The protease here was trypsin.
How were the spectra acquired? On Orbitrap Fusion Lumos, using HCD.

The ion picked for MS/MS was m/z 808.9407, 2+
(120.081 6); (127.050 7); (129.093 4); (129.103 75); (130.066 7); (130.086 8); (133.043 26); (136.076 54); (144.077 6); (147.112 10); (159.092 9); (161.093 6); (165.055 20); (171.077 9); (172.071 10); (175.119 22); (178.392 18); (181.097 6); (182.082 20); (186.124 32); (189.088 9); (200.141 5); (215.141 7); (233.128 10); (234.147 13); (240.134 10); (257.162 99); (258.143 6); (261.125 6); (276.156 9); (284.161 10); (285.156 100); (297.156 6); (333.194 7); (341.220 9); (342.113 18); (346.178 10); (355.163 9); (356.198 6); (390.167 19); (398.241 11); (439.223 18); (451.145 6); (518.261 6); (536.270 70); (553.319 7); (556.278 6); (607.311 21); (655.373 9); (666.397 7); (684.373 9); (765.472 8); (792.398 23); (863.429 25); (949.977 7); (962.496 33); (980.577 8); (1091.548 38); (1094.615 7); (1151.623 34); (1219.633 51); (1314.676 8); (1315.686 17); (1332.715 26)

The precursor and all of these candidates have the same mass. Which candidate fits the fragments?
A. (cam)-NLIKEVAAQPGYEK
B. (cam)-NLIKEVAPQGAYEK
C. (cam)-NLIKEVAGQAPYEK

Option C. Series b and y, matched ions: 13 for A, 13 for B and 15 for C.

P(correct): 90%
Interpreted peaks: y1-H2O (129.103), y1-NH3 (130.086), imm. Y (136.076), a1 (144.077), y1 (147.112), b1 (172.071), int(PY-CO) (233.128), a2 (257.162), y2-H2O (258.143), int(PY) (261.125), y2 (276.156), b2 (285.156), int(QAP) (297.156), int(PYE) (390.167), b3 (398.241), y3 (439.223), y4-H2O (518.261), y4 (536.270), y5 (607.311), b5 (655.373), y7 (792.398), y8 (863.429), y9 (962.496), y10 (1091.548), y11 (1219.633), y12-NH3 (1315.686), y12 (1332.715)